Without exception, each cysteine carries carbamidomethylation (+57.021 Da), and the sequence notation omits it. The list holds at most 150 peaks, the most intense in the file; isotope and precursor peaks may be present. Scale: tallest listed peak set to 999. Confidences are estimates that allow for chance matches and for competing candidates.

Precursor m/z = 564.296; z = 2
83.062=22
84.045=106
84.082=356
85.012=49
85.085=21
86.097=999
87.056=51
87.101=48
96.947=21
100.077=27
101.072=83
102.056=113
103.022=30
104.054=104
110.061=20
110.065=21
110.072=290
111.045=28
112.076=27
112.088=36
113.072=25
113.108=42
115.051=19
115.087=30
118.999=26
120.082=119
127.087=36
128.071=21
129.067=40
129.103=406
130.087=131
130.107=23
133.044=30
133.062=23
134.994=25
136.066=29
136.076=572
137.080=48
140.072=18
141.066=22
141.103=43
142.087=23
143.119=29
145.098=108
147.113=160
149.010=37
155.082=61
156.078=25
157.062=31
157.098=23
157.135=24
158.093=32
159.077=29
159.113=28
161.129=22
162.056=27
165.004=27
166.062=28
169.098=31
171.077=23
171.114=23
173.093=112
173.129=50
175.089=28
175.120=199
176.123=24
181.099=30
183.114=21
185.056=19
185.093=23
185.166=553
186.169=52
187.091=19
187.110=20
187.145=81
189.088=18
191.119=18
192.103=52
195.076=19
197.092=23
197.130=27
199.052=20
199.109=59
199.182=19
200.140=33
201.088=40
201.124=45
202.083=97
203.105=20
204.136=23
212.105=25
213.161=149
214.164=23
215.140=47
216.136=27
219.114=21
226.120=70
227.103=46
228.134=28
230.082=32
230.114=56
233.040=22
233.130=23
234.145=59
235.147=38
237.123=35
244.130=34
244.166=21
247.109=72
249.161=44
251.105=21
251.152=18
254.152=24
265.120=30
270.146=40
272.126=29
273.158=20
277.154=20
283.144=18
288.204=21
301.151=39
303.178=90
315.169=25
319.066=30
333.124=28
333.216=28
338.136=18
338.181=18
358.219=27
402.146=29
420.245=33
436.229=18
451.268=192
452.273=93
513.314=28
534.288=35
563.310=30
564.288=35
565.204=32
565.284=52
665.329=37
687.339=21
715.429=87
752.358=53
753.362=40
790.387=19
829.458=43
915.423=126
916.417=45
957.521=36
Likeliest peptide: VIYSMNSVSK
Match confidence: 0.99
Mods: none
Elemental formula: C49H82N12O16S
Calculated monoisotopic mass: 1126.5692 Da
Share of listed intensity explained: 46%
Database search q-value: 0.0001
Neutral mass: 1126.577 Da
Order not shown by the fragments: V1-I2
Labelled peaks:
m/z 84.08: Imm-K-NH3
m/z 85.09: Imm-K-NH3 M+1
m/z 86.10: Imm-L/I
m/z 87.06: Imm-N
m/z 87.10: Imm-L/I M+1
m/z 104.05: Imm-M
m/z 129.10: y1-H2O
m/z 130.09: y1-NH3
m/z 130.11: y1-H2O M+1
m/z 136.08: Imm-Y
m/z 137.08: Imm-Y M+1
m/z 147.11: y1
m/z 185.17: a2
m/z 186.17: a2 M+1
m/z 213.16: b2
m/z 214.16: b2 M+1
m/z 216.14: y2-H2O
m/z 234.15: y2
m/z 301.15: int NSV
m/z 333.12: int SMN
m/z 333.22: y3
m/z 420.25: y4
m/z 534.29: y5
m/z 564.29: precursor++
m/z 665.33: y6
m/z 752.36: y7
m/z 753.36: y7 M+1
m/z 915.42: y8

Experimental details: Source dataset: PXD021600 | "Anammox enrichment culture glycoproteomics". Species in the dataset: Candidatus Kuenenia stuttgartensis and Candidatus Brocadia sapporoensis. Conditions of this sample: material: enrichment culture biomass. Digestion protease: trypsin. Instrument: Q Exactive, HCD.